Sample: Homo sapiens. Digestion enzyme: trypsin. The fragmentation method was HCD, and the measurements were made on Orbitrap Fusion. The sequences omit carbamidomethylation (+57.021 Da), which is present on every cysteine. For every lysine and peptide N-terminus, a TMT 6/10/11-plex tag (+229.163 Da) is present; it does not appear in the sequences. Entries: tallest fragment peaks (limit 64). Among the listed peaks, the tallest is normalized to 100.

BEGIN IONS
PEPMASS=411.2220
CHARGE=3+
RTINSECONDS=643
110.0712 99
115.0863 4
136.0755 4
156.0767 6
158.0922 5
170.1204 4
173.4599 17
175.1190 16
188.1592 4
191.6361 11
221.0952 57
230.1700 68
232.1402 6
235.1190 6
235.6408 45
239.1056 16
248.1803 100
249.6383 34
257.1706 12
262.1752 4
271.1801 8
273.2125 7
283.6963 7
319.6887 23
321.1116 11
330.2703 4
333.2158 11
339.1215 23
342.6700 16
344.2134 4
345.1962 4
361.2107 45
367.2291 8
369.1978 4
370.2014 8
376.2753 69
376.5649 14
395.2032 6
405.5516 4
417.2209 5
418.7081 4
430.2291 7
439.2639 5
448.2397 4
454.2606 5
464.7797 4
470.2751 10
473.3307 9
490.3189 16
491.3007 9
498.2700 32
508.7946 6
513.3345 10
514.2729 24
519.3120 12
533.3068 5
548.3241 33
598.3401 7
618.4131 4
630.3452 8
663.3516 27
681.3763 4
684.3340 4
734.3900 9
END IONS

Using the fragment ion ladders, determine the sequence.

The precursor at m/z 411.2220, charge 3+, has a neutral mass of 1230.644 Da.

Starting from water plus a proton (19.018), the y series reads from the C-terminus:
y1 376.2753: +357.2575 = K(+229.16)
y2 491.3007: +115.0254 = D
y3 548.3241: +57.0234 = G
y4 663.3516: +115.0275 = D
y5 734.3900: +71.0384 = A
From the last y ion to the whole peptide (MH+): 497.26 = a gap consistent with H + M, after taking off the terminal +229.16

b series, read from the N-terminus, starting from a proton (1.007):
b1 361.2107: +360.2034 = M with the terminal +229.16
b2 498.2700: +137.0593 = H
b 684.3340: +186.0640 = a gap consistent with W, or A + D, or E + G
Gap between the last b ion and the whole peptide (MH+, less water): 529.31 = a gap that this step does not resolve

MHADGDK, calculated mass 1230.643 Da, is the peptide that was matched.

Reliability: 99%
Peaks accounted for:
mz,ion
110.0712,imm. H
230.1700,tag ion
249.6383,b2++
333.2158,a1
342.6700,b4++
361.2107,b1
376.2753,y1
470.2751,a2
491.3007,y2
498.2700,b2
548.3241,y3
663.3516,y4
684.3340,b4
734.3900,y5